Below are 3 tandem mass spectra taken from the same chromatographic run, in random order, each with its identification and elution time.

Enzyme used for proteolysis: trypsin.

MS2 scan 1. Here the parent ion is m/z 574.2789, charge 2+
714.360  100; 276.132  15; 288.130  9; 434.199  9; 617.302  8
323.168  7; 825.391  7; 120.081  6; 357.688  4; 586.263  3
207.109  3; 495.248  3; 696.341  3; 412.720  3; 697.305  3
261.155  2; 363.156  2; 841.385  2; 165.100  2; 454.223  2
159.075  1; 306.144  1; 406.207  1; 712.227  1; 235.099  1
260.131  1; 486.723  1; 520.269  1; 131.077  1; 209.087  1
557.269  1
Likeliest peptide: ASFQPPVC(+57.02)NK
Estimated probability: 0.99
Fragment assignments: {"120.081": "imm F", "131.077": "a2", "159.075": "b2", "261.155": "y2", "276.132": "int FQ", "288.130": "b3-H2O", "306.144": "b3", "323.168": "int QPP", "357.688": "y6^2", "406.207": "a4", "434.199": "b4", "486.723": "y8-NH3^2", "495.248": "y8^2", "520.269": "y4", "617.302": "y5", "714.360": "y6", "825.391": "y7-NH3"}
Retention time: 25.9 min

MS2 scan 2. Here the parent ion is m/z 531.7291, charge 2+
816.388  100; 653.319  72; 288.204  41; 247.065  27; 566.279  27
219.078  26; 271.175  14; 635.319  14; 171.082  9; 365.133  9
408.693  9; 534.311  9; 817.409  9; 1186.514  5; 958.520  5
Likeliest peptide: DMYSYDIR
Estimated probability: 0.99
Fragment assignments: {"219.078": "a2", "247.065": "b2", "271.175": "y2-NH3", "288.204": "y2", "408.693": "y6^2", "566.279": "y4", "635.319": "y5-H2O", "653.319": "y5", "816.388": "y6"}
Retention time: 38.5 min

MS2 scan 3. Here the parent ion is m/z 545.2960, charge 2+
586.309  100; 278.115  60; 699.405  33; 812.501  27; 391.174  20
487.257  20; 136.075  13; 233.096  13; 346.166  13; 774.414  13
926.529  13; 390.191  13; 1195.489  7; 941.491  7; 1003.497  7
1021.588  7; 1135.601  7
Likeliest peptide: YNILPVADGK
Estimated probability: 0.99
Fragment assignments: {"136.075": "imm Y", "278.115": "b2", "390.191": "y4", "487.257": "b4-NH3", "586.309": "y6", "699.405": "y7", "812.501": "y8", "926.529": "y9"}
Retention time: 40.2 min